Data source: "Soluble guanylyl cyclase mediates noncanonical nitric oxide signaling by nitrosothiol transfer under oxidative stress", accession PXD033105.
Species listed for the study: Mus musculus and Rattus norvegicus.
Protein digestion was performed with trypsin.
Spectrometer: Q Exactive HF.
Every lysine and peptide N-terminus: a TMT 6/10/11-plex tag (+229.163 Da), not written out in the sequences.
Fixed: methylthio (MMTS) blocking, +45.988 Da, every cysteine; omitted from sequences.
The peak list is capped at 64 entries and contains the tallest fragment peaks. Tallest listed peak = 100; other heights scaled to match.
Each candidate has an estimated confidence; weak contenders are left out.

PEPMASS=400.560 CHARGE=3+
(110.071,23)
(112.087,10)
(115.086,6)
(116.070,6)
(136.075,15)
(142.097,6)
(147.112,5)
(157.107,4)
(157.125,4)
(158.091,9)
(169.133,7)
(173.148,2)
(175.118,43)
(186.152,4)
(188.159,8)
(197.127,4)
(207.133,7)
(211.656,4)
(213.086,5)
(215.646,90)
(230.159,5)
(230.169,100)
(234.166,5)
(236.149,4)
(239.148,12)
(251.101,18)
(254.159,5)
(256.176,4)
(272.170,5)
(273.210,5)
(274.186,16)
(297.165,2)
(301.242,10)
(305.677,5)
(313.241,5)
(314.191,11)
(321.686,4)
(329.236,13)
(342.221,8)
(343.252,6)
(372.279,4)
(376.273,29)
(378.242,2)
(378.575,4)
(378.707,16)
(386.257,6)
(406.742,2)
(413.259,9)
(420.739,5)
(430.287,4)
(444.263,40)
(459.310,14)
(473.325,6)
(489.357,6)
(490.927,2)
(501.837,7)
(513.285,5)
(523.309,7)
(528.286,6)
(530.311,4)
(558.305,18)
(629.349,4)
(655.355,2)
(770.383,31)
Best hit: VDNPDVRR
Conf.: very strong
Chemical formula: C47[13C]4H87N16[15N]O16
Monoisotopic mass: 1198.6621 Da
Matched intensity: 60%
Bond coverage: 6 of 7
Residues whose order the peaks leave open: V6-R7
Annotation:
immonium R-17: 112.087
y1-18: 157.107
y1-17: 158.091
y1: 175.118
y3-17(2+): 207.133
internal-PD: 213.086
y3(2+): 215.646
whole tag: 230.169
internal-VR: 256.176
a1: 301.242
y2-17: 314.191
y5(2+): 321.686
b1: 329.236
y6(2+): 378.707
y3-17: 413.259
y3: 430.287
b2: 444.263
b7(2+): 513.285
y4-17: 528.286
a3: 530.311
b3: 558.305
b4: 655.355
b5: 770.383